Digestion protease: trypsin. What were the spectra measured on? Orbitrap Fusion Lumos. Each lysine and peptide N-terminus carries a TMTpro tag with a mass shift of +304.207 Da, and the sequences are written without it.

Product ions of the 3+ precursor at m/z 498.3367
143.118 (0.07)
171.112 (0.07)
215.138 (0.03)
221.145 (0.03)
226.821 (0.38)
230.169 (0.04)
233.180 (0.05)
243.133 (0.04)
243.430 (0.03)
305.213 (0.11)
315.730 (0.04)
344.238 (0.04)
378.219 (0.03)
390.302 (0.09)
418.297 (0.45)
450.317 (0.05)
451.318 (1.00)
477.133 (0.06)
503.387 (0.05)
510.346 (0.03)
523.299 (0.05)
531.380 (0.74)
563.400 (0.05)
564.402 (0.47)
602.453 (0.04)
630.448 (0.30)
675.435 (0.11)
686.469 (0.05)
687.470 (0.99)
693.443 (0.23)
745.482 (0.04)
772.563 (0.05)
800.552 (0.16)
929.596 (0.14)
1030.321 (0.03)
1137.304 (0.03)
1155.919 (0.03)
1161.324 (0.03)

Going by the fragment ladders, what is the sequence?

The neutral mass is 1491.988 Da for the 3+ precursor at m/z 498.3367.

From a start of water plus a proton (19.018), the y ions read from the C-terminal end:
y1 451.318: +432.300 = K(+304.21)
y2 564.402: +113.084 = L/I
y3 693.443: +129.041 = E
Spacing between the final y ion and MH+: 799.55 = a gap, not read here

The b-ion series, read from the N-terminus, with a start of 1.007 (one proton):
b1 418.297: +417.290 = L/I with the terminal +304.21
b2 531.380: +113.083 = L/I
b3 630.448: +99.068 = V
b4 687.470: +57.022 = G
b5 800.552: +113.082 = L/I
b6 929.596: +129.044 = E
Last b -> MH+ - H2O (whole peptide): 545.39 = a gap that may be K(+304.21) + L/I (this step gives no order)

The peptide that matches is LLVGLELK, with a calculated mass of 1491.989 Da. The steps do not tell L from I, so the letters chosen there are not shown by the ladders.

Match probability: 0.99
Labelled peaks:
- 143.118: int. GL-CO
- 171.112: int. GL
- 215.138: int. LE-CO
- 243.133: int. LE
- 305.213: intact tag
- 390.302: a1+
- 418.297: b1+
- 451.318: y1+
- 503.387: a2+
- 531.380: b2+
- 564.402: y2+
- 602.453: a3+
- 630.448: b3+
- 675.435: y3-H2O+
- 687.470: b4+
- 693.443: y3+
- 772.563: a5+
- 800.552: b5+
- 929.596: b6+